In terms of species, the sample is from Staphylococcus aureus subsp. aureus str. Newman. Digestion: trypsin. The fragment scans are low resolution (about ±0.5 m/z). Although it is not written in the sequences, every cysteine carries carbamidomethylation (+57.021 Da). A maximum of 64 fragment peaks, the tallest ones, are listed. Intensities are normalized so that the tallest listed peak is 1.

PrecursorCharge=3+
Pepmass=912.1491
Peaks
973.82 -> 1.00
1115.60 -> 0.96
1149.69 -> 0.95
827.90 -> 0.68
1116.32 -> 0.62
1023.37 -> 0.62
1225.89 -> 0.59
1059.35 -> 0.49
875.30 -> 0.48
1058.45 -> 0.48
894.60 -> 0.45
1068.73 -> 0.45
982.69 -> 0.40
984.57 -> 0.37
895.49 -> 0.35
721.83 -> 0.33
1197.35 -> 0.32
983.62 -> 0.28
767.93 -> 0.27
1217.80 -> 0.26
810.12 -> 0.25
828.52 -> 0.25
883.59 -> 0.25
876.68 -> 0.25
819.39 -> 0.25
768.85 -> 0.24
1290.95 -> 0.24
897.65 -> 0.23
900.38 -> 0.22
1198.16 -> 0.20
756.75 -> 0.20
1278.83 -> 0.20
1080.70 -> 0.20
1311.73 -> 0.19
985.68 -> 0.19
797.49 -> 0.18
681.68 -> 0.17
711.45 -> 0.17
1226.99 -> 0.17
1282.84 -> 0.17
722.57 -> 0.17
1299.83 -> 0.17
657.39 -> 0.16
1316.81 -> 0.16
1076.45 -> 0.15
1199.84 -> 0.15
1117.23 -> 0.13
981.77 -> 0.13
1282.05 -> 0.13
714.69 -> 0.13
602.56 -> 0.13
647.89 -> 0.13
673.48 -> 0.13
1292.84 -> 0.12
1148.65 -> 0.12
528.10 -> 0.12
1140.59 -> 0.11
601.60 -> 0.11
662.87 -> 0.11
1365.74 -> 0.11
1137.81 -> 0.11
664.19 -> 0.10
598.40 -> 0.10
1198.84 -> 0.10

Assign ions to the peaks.
721.83 y12 2+; 827.90 y14 2+ +PD; 973.82 y16 2+ +YQ; 1023.37 y17 2+ +V; 1058.45 y18 2+ +A; 1115.60 y19 2+ +N; 1197.35 y20 2+ +Y; 1225.89 y21 2+ +G; 1282.84 y22 2+ +N; 1080.70 b10; 1290.95 b23 2+; 982.69 y8 or b18 2+

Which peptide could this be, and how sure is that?
* LGNGYNAVYQPDPNK[+8.0142]LPNAVFWLK[+8.0142] [0.99]

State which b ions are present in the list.
b10 and b23.

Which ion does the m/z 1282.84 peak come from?
The ion y22 2+ gives the peak at m/z 1282.84; it corresponds to the last 22 residues (NGYNAVYQPDPNKLPNAVFWLK), charge 2+.

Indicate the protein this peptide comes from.
Na+/alanine symporter family protein (NWMN_0883, A0A0H3K7V2), residues 506 to 529.

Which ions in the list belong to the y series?
y12, y14, y16, y17, y18, y19, y20, y21 and y22.